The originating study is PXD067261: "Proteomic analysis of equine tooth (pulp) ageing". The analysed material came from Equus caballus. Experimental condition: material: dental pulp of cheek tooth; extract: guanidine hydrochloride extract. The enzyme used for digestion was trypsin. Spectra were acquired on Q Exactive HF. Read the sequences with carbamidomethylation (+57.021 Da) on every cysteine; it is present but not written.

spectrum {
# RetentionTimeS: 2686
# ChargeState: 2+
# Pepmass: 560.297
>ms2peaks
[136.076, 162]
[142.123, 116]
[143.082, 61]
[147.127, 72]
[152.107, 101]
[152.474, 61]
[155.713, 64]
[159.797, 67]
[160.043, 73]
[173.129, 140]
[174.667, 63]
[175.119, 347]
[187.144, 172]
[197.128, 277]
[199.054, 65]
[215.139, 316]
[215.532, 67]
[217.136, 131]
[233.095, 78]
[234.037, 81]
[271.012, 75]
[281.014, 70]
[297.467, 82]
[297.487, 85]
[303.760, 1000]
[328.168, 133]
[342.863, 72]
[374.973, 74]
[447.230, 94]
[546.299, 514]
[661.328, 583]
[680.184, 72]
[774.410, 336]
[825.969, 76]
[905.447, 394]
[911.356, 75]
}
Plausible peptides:
  LTMLDVASNR 99%
Molecular formula: C46H82N14O16S
Theoretical neutral mass: 1118.5754 Da
Explained intensity: 52%
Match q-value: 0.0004
Neutral mass: 1118.579 Da
Order not shown by the fragments: L1-T2, A7-N9
Fragment matches:
ion	m/z
y6	661.328
y5	546.299
y8	905.447
y1	175.119
y7	774.410
b2	215.139
b2-H2O	197.128
a2	187.144
b3-H2O	328.168
y4	447.230
int. TM	233.095